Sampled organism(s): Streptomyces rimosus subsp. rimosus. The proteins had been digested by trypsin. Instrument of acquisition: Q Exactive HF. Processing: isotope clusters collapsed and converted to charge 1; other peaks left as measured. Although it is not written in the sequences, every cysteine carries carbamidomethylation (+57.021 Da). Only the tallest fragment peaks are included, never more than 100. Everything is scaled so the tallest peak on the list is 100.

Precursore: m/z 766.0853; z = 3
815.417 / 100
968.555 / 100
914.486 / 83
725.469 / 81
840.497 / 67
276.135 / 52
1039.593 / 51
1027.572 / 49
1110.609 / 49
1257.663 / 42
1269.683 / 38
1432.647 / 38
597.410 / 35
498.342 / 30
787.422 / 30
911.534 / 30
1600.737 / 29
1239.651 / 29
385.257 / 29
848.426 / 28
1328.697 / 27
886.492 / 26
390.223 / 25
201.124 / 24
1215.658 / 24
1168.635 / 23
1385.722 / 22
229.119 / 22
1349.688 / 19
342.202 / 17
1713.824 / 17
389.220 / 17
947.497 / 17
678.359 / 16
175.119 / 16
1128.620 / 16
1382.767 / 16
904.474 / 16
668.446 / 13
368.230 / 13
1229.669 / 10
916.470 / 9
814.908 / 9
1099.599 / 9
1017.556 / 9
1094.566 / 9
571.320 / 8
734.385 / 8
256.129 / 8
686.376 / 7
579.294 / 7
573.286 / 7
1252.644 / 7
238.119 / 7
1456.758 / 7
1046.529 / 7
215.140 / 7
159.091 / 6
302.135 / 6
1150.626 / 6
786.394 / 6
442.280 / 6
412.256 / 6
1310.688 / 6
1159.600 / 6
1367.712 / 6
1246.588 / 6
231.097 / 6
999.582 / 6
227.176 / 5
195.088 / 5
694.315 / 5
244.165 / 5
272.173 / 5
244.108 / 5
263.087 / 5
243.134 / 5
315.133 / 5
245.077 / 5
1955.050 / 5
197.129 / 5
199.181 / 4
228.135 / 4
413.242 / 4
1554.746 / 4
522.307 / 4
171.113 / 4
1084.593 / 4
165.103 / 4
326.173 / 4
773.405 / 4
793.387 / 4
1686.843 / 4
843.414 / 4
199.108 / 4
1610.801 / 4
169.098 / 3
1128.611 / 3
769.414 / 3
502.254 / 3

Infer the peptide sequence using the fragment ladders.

Precursor: m/z 766.0853; charge: 3+; neutral mass: 2295.234 Da.

y ladder, read from the C-terminal end, beginning with water plus a proton (19.018):
y1 175.119: +156.101 = R
y3 385.257: +210.138 = a gap, perhaps L/I + P
y4 498.342: +113.085 = L/I
y5 597.410: +99.068 = V
y6 668.446: +71.036 = A
y7 725.469: +57.023 = G
y8 840.497: +115.028 = D
y9 911.534: +71.037 = A
y10 968.555: +57.021 = G
y11 1039.593: +71.038 = A
y12 1168.635: +129.042 = E
y13 1269.683: +101.048 = T
y14 1382.767: +113.084 = L/I
y(n) 1955.050: +572.283 = a gap of unknown composition
Step from the last y ion to MH+: 341.19 = a gap of unknown composition

With a proton (1.007) as the starting point, the b ladder from the N-terminus reads:
b2 229.119: +228.112 = a gap, perhaps D + L/I, or E + V, or M + P
b3 342.202: +113.083 = L/I
b4 413.242: +71.040 = A
b6 678.359: +265.117 = a gap, perhaps H + Q
b7 815.417: +137.058 = H
b8 914.486: +99.069 = V
b9 1027.572: +113.086 = L/I
b10 1128.620: +101.048 = T
b11 1257.663: +129.043 = E
b12 1328.697: +71.034 = A
b13 1385.722: +57.025 = G
b14 1456.758: +71.036 = A

Sequence with mass gaps: [gap 228.112]LA[gap 265.117]HVLTEAGADGAVL[gap 210.138]R. Any L could be I.

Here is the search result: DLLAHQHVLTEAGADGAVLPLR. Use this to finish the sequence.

DL weighs 228.111, for the gap of 228.112.
HQ weighs 265.117, for the gap of 265.117.
PL weighs 210.137, for the gap of 210.138.
Whole peptide: calculated 2295.234 Da, measured 2295.234.

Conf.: almost certain, 99%
Interpreted peaks:
int. AV	171.113
y1	175.119
int. LT-H2O	197.129
int. LL-CO	199.181
a2	201.124
int. LT	215.140
int. LL	227.176
int. GAV	228.135
b2	229.119
int. TE	231.097
int. TEA	302.135
int. AGAD	315.133
b3	342.202
y3-NH3	368.230
y3	385.257
b4	413.242
y4	498.342
int. HQHV	502.254
y5	597.410
y6	668.446
b6	678.359
y7	725.469
b15++	786.394
a7	787.422
b16++	814.908
b7	815.417
y8	840.497
a8	886.492
y9	911.534
b8	914.486
b19-H2O++	947.497
y10	968.555
a9	999.582
b9	1027.572
y11	1039.593
b10-H2O	1110.609
b10	1128.620
y12-H2O	1150.626
y12	1168.635
a11	1229.669
b11-H2O	1239.651
b11	1257.663
y13	1269.683
b12-H2O	1310.688
b12	1328.697
b13-H2O	1367.712
y14	1382.767
b13	1385.722
b14	1456.758
b15-NH3	1554.746
b16-H2O	1610.801
y19	1955.050